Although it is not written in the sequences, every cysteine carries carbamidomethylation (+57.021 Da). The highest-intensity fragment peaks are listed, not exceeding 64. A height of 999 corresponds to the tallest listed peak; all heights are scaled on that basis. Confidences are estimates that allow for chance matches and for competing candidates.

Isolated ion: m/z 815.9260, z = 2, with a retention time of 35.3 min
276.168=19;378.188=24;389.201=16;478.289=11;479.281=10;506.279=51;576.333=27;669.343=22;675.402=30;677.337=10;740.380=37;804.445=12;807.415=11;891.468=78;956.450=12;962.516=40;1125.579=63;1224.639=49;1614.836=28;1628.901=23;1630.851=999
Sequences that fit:
1. KFMVYASEVTSQLK (confidence 0.99)
Mods: none; Elemental formula: C74H119N17O22S; Mass error: -3.8 ppm; Matched intensity: 94%; Cleavages seen: 8 of 13; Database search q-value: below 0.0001; Neutral mass: 1629.837 Da; Order not shown by the fragments: K1-F2, T10-K14
Peak assignments: b2 (276.168); b3-H2O (389.201); b4 (506.279); y5 (576.333); b5 (669.343); y6 (675.402); b12-H2O++ (677.337); b6 (740.380); y7 (804.445); parent-NH3++ (807.415); y8 (891.468); b8 (956.450); y9 (962.516); y10 (1125.579); y11 (1224.639); parent (1630.851)

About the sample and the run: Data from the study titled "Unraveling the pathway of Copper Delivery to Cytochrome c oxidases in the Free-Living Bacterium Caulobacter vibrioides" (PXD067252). Sample species: Caulobacter vibrioides NA1000. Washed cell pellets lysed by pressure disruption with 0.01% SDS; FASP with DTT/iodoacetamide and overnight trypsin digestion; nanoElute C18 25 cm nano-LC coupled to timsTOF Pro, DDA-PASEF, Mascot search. Conditions of this sample: strain: NA1000; material: whole cells. The enzyme used for digestion was trypsin. Mass spectrometer: timsTOF Pro.